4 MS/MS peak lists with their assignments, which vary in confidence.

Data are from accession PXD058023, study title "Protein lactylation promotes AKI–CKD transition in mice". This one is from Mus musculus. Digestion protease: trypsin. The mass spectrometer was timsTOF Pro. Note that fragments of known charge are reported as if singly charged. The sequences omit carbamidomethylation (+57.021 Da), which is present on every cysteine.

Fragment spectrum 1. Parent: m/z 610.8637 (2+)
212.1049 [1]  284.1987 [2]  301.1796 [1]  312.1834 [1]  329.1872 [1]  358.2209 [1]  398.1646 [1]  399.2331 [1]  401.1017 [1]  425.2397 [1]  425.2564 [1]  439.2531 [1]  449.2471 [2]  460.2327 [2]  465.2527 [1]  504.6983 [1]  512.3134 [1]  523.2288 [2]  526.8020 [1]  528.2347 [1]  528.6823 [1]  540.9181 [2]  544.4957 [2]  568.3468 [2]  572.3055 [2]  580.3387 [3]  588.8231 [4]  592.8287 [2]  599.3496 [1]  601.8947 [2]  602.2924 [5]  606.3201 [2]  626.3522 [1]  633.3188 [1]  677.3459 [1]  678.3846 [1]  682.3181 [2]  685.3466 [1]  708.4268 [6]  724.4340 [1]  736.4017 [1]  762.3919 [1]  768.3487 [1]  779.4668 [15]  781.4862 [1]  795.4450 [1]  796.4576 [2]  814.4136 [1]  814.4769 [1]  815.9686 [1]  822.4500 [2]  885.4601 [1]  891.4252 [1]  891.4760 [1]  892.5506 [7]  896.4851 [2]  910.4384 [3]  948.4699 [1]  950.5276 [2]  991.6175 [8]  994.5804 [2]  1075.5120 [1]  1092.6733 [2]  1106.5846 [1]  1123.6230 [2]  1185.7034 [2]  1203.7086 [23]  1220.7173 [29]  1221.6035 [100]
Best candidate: QTVLASK[hydroxyisobutyryl]FLK
Estimated confidence: 0.85
Mods: hydroxyisobutyrylation on K7
Error: -3.9 ppm
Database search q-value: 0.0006
Protein's organism: Mus musculus
Residues whose order the peaks leave open: S6-K7, F8-K10
Fragment matches: 708.4268 (y5), 779.4668 (y6), 892.5506 (y7), 991.6175 (y8), 1092.6733 (y9), 329.1872 (b3), 814.4769 (b7), 212.1049 (b2-H2O), 425.2397 (b4-NH3), 796.4576 (b7-H2O)

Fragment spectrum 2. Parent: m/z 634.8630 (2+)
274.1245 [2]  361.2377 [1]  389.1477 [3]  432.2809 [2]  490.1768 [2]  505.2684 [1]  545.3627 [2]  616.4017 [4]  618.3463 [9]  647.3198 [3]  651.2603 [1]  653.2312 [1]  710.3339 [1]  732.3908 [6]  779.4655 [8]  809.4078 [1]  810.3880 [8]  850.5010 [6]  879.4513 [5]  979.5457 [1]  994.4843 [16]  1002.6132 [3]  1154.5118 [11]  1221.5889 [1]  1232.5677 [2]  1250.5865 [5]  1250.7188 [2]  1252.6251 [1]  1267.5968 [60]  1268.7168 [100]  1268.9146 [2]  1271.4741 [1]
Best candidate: HETQK[hydroxyisobutyryl]VISLK
Estimated confidence: 0.35
Next best: HETQKVISLK[hydroxyisobutyryl], 0.05
Localization is not certain.
Fragment matches (top candidate): 1002.6132 (y8), 710.3339 (b5), 809.4078 (b6), 505.2684 (b8^2), 1268.7168 (precursor)

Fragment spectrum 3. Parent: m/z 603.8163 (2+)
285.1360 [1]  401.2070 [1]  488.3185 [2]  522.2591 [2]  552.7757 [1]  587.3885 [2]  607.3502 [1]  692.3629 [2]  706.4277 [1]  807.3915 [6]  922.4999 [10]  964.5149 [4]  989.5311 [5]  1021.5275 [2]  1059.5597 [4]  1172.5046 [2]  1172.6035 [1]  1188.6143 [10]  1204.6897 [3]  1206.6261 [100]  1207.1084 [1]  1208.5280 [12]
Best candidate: FHSEVAK[hydroxyisobutyryl]FR
Estimated confidence: 0.40
Fragment matches: 607.3502 (y4), 706.4277 (y5), 922.4999 (y7), 1059.5597 (y8), 285.1360 (b2), 1206.6261 (precursor)

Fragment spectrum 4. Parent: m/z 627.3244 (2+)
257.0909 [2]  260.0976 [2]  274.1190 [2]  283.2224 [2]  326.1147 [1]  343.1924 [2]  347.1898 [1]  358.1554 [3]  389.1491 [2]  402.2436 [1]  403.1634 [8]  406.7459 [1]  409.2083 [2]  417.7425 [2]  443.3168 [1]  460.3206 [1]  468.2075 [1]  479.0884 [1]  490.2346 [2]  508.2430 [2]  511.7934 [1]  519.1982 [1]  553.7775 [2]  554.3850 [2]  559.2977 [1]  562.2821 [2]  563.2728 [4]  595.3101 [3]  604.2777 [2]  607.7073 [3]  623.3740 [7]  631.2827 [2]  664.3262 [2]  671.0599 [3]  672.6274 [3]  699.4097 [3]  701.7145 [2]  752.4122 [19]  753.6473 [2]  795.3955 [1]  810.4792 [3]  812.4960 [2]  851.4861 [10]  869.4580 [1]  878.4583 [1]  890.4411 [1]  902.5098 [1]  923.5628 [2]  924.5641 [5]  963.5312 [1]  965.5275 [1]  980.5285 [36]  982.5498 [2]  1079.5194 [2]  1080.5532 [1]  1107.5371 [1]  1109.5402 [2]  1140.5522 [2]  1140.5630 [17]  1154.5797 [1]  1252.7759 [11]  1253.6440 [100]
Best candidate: ICEVEYK[hydroxyisobutyryl]VK
Estimated confidence: 0.85
Mods: hydroxyisobutyrylation on K7
Error: -2.5 ppm
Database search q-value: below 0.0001
Protein's organism: Mus musculus
Residues whose order the peaks leave open: K7-V8
Fragment matches: 460.3206 (y3), 623.3740 (y4), 752.4122 (y5), 851.4861 (y6), 980.5285 (y7), 1140.5630 (y8), 274.1190 (b2), 403.1634 (b3), 631.2827 (b5), 1107.5371 (b8), 1253.6440 (precursor), 389.1491 (internal-CEV)